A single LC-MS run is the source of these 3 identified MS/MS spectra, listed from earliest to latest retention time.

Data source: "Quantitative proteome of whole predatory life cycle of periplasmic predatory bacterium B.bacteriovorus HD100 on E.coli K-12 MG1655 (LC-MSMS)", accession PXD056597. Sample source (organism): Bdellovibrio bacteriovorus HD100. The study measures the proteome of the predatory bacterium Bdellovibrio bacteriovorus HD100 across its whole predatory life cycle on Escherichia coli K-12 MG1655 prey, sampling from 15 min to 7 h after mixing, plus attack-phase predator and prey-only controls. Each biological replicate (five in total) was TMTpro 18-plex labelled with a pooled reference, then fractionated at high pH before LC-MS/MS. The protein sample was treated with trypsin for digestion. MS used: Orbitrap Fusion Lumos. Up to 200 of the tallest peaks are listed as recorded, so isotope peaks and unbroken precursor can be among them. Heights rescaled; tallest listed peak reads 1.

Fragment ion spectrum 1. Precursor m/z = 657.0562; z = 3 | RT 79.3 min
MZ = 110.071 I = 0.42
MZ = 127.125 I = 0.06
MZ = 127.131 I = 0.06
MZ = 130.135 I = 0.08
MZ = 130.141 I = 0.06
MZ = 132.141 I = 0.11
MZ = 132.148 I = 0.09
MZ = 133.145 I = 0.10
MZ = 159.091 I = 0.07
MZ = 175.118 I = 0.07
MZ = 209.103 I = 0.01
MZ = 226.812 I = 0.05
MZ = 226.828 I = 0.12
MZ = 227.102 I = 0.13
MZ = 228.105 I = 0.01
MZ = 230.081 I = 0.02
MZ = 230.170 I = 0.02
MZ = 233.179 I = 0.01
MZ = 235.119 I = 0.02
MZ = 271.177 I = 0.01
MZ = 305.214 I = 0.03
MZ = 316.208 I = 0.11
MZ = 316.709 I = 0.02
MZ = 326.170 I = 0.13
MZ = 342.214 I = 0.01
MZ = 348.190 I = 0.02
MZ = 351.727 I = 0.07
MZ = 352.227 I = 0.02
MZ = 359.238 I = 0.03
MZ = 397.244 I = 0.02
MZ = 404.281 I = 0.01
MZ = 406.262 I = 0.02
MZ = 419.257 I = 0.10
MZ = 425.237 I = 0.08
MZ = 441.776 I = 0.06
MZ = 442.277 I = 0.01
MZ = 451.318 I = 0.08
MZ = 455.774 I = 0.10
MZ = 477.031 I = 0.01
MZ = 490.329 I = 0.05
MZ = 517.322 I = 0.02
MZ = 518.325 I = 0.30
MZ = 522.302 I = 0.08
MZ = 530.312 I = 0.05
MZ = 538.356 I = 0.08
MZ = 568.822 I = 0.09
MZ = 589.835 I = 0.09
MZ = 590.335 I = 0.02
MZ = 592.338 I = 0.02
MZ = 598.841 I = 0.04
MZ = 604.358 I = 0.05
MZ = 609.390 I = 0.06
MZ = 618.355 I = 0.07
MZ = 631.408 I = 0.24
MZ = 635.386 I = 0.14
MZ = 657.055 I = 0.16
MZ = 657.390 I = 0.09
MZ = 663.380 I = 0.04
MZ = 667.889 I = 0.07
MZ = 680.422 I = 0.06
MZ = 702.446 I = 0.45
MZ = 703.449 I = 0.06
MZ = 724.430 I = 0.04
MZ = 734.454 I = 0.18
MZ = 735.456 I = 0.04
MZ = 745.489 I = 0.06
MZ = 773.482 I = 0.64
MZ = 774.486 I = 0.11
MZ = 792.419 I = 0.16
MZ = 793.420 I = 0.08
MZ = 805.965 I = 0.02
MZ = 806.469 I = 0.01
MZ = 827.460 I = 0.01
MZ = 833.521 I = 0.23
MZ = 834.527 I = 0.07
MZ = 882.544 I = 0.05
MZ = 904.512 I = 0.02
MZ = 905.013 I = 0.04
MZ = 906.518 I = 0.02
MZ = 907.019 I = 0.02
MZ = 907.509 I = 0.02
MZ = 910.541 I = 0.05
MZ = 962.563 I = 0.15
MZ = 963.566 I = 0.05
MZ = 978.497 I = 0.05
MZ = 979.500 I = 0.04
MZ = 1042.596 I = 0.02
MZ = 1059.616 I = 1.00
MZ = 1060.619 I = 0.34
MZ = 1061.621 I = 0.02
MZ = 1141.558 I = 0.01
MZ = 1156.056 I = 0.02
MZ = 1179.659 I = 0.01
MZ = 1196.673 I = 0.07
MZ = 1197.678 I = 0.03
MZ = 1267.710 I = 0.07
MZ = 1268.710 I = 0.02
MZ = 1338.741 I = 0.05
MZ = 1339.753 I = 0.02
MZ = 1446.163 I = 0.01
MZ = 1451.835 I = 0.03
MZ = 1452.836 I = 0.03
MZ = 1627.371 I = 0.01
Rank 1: [+304.2071]-NVLAAHPEVVIYALR
Certainty: 99%
Annotated peaks: 110.071 -> immonium H | 127.125 -> tag reporter | 127.131 -> tag reporter | 130.135 -> tag reporter | 130.141 -> tag reporter | 132.141 -> tag reporter | 132.148 -> tag reporter | 133.145 -> tag reporter | 175.118 -> y1 | 209.103 -> int. AH | 227.102 -> int. PE | 228.105 -> int. PE isotope | 235.119 -> int. HP | 271.177 -> y2-NH3 | 305.214 -> tag ion | 326.170 -> int. PEV | 342.214 -> y3-NH3 | 348.190 -> int. IYA | 359.238 -> y3 | 419.257 -> b1 | 425.237 -> int. PEVV | 455.774 -> b6++ | 490.329 -> a2 | 518.325 -> b2 | 522.302 -> y4 | 530.312 -> y9++ | 568.822 -> b8++ | 589.835 -> y10-H2O++ | 590.335 -> y10-H2O++ isotope | 598.841 -> y10++ | 618.355 -> b9++ | 631.408 -> b3 | 635.386 -> y5 | 657.055 -> prec+++ | 657.390 -> prec+++ isotope | 667.889 -> b10++ | 702.446 -> b4 | 703.449 -> b4 isotope | 724.430 -> b11++ | 734.454 -> y6 | 735.456 -> y6 isotope | 745.489 -> a5 | 773.482 -> b5 | 774.486 -> b5 isotope | 805.965 -> b12++ | 806.469 -> b12++ isotope | 833.521 -> y7 | 834.527 -> y7 isotope | 882.544 -> a6 | 910.541 -> b6 | 962.563 -> y8 | 963.566 -> y8 isotope | 1042.596 -> y9-NH3 | 1059.616 -> y9 | 1060.619 -> y9 isotope | 1061.621 -> y9 2nd isotope | 1196.673 -> y10 | 1197.678 -> y10 isotope | 1267.710 -> y11 | 1268.710 -> y11 isotope | 1338.741 -> y12 | 1339.753 -> y12 isotope | 1451.835 -> y13 | 1452.836 -> y13 isotope
Apparently also in the isolation window: [+304.2071]-TWAEWYM[+15.9949]AASK[+304.2071] (3+, m/z 656.68): 451.318 -> y1 | 592.338 -> b2 | 609.390 -> y3 | 663.380 -> b3 | 680.422 -> y4 | 792.419 -> b4 | 827.460 -> y5 | 978.497 -> b5 | 1141.558 -> b6

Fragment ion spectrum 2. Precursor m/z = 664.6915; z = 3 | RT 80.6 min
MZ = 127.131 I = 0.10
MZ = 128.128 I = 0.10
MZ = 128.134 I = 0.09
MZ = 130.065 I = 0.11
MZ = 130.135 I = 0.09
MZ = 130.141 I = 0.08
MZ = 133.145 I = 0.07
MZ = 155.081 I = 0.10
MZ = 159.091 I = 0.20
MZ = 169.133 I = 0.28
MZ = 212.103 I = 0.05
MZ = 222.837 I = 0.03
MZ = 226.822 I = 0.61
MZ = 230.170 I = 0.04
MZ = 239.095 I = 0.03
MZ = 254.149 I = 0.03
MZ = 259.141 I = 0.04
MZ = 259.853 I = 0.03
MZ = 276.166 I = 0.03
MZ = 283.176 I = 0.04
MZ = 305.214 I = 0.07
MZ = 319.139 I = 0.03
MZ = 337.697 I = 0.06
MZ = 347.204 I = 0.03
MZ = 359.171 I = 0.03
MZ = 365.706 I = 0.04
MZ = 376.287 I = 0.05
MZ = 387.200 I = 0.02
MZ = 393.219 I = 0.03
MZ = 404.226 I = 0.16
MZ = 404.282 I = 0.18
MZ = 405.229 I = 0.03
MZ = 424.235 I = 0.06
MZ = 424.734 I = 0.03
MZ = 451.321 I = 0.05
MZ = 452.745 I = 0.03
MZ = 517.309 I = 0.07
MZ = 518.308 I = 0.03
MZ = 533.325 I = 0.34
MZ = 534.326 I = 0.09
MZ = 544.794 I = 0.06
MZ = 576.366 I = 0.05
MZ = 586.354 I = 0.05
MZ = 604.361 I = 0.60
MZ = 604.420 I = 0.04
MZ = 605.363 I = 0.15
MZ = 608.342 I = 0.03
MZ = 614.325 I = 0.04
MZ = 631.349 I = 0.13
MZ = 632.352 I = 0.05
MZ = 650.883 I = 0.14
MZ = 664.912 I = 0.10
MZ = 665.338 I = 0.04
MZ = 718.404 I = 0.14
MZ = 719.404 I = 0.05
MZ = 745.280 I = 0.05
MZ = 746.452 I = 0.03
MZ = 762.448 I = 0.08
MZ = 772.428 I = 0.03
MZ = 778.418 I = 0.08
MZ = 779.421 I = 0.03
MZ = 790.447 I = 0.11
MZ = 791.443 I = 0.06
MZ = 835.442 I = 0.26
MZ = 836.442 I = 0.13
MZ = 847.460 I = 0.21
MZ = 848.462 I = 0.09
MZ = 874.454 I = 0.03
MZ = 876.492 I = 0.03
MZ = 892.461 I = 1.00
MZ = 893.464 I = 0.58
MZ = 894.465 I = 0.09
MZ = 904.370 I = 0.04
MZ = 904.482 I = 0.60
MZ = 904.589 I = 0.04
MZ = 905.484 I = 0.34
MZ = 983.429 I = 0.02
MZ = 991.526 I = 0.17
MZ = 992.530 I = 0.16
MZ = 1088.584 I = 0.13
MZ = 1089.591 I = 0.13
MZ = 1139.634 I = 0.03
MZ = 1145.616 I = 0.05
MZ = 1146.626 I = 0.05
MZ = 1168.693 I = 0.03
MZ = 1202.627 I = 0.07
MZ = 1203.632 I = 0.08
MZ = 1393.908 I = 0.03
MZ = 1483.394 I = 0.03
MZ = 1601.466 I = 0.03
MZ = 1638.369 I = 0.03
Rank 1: [+304.2071]-VEAWGGPVGGFNLGATR
Certainty: 99%
Annotated peaks: 127.131 -> tag reporter | 128.128 -> tag reporter | 128.134 -> tag reporter | 130.135 -> tag reporter | 130.141 -> tag reporter | 133.145 -> tag reporter | 155.081 -> int. GP | 159.091 -> immonium W | 212.103 -> int. GGP | 254.149 -> int. GPV | 259.141 -> y2-NH3 | 276.166 -> y2 | 305.214 -> tag ion | 319.139 -> int. GFN | 347.204 -> y3 | 376.287 -> a1 | 387.200 -> y4-NH3 | 404.226 -> y4 | 404.282 -> b1 | 405.229 -> y4 isotope | 517.309 -> y5 | 518.308 -> y5 isotope | 533.325 -> b2 | 534.326 -> b2 isotope | 544.794 -> y11++ | 576.366 -> a3 | 586.354 -> b3-H2O | 604.361 -> b3 | 605.363 -> b3 isotope | 614.325 -> y6-NH3 | 631.349 -> y6 | 632.352 -> y6 isotope | 762.448 -> a4 | 772.428 -> b4-H2O | 778.418 -> y7 | 779.421 -> y7 isotope | 790.447 -> b4 | 791.443 -> b4 isotope | 835.442 -> y8 | 836.442 -> y8 isotope | 847.460 -> b5 | 848.462 -> b5 isotope | 874.454 -> y9-H2O | 876.492 -> a6 | 892.461 -> y9 | 893.464 -> y9 isotope | 894.465 -> y9 2nd isotope | 904.482 -> b6 | 905.484 -> b6 isotope | 991.526 -> y10 | 992.530 -> y10 isotope | 1088.584 -> y11 | 1089.591 -> y11 isotope | 1145.616 -> y12 | 1146.626 -> y12 isotope | 1202.627 -> y13 | 1203.632 -> y13 isotope

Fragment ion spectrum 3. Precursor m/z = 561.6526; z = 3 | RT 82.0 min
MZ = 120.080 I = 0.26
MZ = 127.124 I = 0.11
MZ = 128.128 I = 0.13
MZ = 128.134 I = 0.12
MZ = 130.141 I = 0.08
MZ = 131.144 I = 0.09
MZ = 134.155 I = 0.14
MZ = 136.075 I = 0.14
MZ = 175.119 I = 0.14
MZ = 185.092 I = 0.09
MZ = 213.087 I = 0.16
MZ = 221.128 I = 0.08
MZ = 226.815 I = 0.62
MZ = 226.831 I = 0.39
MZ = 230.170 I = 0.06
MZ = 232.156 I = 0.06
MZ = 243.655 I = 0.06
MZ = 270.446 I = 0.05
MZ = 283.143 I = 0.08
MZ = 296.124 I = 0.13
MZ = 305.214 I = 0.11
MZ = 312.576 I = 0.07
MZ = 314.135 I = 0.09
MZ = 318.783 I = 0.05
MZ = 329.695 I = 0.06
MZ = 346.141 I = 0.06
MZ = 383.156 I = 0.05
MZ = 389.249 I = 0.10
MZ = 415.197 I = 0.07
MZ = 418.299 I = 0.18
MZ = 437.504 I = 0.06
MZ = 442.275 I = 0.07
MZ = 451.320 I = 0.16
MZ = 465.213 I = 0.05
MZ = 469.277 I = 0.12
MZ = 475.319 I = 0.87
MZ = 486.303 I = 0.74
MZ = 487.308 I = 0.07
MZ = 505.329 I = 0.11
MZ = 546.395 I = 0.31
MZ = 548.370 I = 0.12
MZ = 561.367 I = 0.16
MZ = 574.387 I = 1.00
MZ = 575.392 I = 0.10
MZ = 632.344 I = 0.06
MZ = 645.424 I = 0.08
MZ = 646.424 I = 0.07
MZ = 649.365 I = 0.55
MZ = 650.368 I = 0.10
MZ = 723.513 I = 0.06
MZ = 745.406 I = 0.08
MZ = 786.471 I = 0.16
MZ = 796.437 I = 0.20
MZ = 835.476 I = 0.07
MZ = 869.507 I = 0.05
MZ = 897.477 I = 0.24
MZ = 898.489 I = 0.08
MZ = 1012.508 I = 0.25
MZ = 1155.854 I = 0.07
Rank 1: [+304.2071]-LGVPDTFYPTLR
Certainty: 99%
Annotated peaks: 120.080 -> immonium F | 127.124 -> tag reporter | 128.128 -> tag reporter | 128.134 -> tag reporter | 130.141 -> tag reporter | 131.144 -> tag reporter | 134.155 -> tag reporter | 136.075 -> immonium Y | 175.119 -> y1 | 185.092 -> int. PD-CO | 213.087 -> int. PD | 243.655 -> y4++ | 296.124 -> int. PDT-H2O | 305.214 -> tag ion | 314.135 -> int. PDT | 389.249 -> y3 | 418.299 -> b1 | 469.277 -> y4-NH3 | 475.319 -> b2 | 486.303 -> y4 | 487.308 -> y4 isotope | 546.395 -> a3 | 574.387 -> b3 | 575.392 -> b3 isotope | 632.344 -> y5-NH3 | 649.365 -> y5 | 650.368 -> y5 isotope | 786.471 -> b5 | 796.437 -> y6 | 869.507 -> b6-H2O | 897.477 -> y7 | 1012.508 -> y8